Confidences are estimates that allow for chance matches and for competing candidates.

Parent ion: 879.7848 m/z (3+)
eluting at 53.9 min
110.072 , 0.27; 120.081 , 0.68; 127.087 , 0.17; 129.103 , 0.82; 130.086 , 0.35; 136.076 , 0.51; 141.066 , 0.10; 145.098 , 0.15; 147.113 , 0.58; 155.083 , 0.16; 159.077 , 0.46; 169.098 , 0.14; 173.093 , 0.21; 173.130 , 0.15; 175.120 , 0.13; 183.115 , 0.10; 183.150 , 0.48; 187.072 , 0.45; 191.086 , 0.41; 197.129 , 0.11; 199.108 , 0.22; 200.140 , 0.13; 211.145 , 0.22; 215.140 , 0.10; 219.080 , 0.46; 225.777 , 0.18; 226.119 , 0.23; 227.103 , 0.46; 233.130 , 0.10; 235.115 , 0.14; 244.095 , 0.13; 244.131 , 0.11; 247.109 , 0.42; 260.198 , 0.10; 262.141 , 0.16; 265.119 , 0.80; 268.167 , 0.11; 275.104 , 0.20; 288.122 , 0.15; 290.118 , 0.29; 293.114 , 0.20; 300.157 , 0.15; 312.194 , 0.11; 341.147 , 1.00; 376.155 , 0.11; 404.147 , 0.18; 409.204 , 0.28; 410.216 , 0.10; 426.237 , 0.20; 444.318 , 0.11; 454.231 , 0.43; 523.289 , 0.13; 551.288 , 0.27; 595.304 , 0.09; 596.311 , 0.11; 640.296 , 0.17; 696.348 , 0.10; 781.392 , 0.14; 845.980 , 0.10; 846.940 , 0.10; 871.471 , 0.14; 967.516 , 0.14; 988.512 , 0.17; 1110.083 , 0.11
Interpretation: M(+15.99)AAEDGINELGSSHTHLSDLVALIK
Confidence: very likely
PTMs: oxidation on M1; Molecular formula: C112H185N31O40S; Monoisotopic mass: 2636.3116 Da; Error: +8.0 ppm; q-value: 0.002; Species: Triticum aestivum; Residues whose order the peaks leave open: M1-A2, D5-I7, N8-E9, L10-V21, A22-L23
Assigned peaks: 110.072 -> imm(H); 129.103 -> y1-18; 130.086 -> y1-17; 147.113 -> y1; 155.083 -> b2-64; 191.086 -> a2; 219.080 -> b2; 226.119 -> b3-64; 260.198 -> y2; 290.118 -> b3; 444.318 -> y4; 640.296 -> b7-64; 845.980 -> y16^2; 967.516 -> y18^2; 1110.083 -> y21^2

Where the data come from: Biological source: Triticum aestivum. Protease used: trypsin. The experiment used HCD for fragmentation.